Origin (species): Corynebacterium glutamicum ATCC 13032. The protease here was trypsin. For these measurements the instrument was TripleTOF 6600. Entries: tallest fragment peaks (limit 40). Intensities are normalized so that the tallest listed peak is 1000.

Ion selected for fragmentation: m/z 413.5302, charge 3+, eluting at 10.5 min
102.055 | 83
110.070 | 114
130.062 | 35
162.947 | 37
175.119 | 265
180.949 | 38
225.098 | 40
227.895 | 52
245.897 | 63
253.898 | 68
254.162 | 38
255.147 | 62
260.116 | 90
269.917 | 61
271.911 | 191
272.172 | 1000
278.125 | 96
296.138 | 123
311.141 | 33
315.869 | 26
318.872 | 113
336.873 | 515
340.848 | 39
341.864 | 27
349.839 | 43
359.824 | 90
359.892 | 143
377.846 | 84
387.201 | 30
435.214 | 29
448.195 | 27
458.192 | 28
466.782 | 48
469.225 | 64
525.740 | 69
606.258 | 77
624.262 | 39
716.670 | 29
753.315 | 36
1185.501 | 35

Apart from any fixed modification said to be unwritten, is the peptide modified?
No, none.

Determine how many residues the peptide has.
12 residues.

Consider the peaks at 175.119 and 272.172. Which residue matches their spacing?
They sit 97.053 apart, and that matches proline (P) (residue mass 97.053).

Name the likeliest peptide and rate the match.
ASHPSGSEVDPR
Confidence in the match: 99%

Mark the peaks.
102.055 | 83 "imm(E)"
110.070 | 114 "imm(H)"
130.062 | 35 "?"
162.947 | 37 "?"
175.119 | 265 "y1"
180.949 | 38 "?"
225.098 | 40 "internal-SH"
227.895 | 52 "?"
245.897 | 63 "?"
253.898 | 68 "?"
254.162 | 38 "y2-H2O"
255.147 | 62 "y2-NH3"
260.116 | 90 "b6-H2O++"
269.917 | 61 "?"
271.911 | 191 "?"
272.172 | 1000 "y2"
278.125 | 96 "b3-H2O"
296.138 | 123 "b3"
311.141 | 33 "?"
315.869 | 26 "?"
318.872 | 113 "?"
336.873 | 515 "?"
340.848 | 39 "?"
341.864 | 27 "?"
349.839 | 43 "?"
359.824 | 90 "?"
359.892 | 143 "?"
377.846 | 84 "?"
387.201 | 30 "y3"
435.214 | 29 "?"
448.195 | 27 "?"
458.192 | 28 "internal-PSGSE"
466.782 | 48 "?"
469.225 | 64 "?"
525.740 | 69 "?"
606.258 | 77 "b7-H2O"
624.262 | 39 "b7"
716.670 | 29 "?"
753.315 | 36 "b8"
1185.501 | 35 "?"